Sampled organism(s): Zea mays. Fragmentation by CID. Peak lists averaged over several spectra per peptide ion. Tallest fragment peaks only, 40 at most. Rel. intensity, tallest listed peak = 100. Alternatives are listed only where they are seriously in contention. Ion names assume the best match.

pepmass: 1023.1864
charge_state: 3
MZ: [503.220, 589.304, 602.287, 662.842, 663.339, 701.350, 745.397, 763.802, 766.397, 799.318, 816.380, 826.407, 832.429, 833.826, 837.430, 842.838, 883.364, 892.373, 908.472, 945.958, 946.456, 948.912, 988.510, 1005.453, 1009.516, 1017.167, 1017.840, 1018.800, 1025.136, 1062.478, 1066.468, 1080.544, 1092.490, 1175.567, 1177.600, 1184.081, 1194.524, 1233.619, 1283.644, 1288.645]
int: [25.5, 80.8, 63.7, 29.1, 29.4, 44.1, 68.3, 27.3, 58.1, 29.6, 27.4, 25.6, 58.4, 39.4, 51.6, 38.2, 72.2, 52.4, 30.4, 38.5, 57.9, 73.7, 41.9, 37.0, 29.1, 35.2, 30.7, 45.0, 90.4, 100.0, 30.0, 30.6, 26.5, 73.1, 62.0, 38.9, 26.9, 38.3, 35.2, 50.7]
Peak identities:
ion	m/z
y12^2	589.304
y22-17^2	1175.567
b6	602.287
y12	1177.600
y7	766.397
b17^2 13C	946.456
y8	837.430
b7	701.350
y19^2	988.510
y22^2	1184.081
b17^2	945.958
y23^2	1233.619
precursor-18^3	1017.167
y11	1080.544
y9	908.472
y13^2 13C	663.339
y10	1009.516
y13^2	662.842
b8	816.380
b10	1092.490
y16^2	826.407
b5	503.220
Peptide call: ATGC(cam)LVVDFEPVKPTEFPATAAGALQSYK
Probability correct: 0.99
Competing matches: none found
Modifications: carbamidomethylation on C4; Intensity explained: 51%; Organism: Zea mays